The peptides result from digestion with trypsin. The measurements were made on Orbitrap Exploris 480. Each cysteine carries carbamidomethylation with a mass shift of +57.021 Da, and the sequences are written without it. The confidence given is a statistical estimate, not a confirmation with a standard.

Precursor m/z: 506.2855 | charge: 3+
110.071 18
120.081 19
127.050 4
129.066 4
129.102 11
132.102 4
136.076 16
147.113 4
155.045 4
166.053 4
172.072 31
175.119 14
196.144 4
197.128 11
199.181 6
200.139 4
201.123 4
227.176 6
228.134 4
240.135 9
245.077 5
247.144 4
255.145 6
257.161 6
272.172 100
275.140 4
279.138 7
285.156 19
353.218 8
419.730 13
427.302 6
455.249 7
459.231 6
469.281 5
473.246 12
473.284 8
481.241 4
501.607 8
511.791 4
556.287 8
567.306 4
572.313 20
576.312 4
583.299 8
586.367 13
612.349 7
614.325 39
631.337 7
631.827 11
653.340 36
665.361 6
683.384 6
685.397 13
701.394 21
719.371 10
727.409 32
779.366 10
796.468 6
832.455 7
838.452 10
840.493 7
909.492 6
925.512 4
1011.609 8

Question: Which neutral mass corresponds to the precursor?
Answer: From (m/z − 1.00728) × 3 we get 1515.835 Da.

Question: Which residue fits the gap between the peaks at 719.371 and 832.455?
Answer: It works out to 113.084, which fits leucine or isoleucine (L/I) (residue mass 113.084).

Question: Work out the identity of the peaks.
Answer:
175.119,y1+
272.172,y2+
473.246,y4+
685.397,y6+
473.284,y8++
719.371,b6+
832.455,b7+
255.145,y2-NH3+
120.081,imm(F)

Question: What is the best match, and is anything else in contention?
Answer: KTNVEFIIVNSPR
Certainty: near certain, 99%

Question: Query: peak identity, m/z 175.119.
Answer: The peak at m/z 175.119 belongs to y1+, i.e. the last residue (R), charge 1+.